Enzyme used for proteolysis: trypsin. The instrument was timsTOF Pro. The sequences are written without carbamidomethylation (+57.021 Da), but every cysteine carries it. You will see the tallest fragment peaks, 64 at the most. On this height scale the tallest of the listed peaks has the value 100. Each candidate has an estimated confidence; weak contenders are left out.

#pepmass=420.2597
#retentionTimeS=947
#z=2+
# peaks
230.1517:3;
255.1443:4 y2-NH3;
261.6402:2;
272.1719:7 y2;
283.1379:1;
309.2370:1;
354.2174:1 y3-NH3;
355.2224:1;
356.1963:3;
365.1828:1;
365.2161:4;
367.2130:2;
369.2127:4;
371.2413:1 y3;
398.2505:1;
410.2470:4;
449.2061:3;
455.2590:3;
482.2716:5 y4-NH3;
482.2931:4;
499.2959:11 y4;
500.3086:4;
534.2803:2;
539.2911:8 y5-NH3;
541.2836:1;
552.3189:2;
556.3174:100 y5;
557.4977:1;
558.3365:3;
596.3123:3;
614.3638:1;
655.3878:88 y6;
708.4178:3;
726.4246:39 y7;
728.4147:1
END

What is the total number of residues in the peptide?
8 residues in total.

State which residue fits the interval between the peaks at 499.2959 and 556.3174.
The spacing of 57.0215 matches glycine (G), whose residue mass is 57.0215.

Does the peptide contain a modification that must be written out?
No modification to report.

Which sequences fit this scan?
LAVGQVPR - 99%

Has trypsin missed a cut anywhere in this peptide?
No missed sites.

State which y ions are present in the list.
y2, y3, y4, y5, y6 and y7.

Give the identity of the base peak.
The peak at m/z 556.3174 belongs to y5, i.e. the last 5 residues (GQVPR), charge 1+.

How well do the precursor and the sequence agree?
That is an error of +2.8 ppm, since the calculated m/z is 420.2585.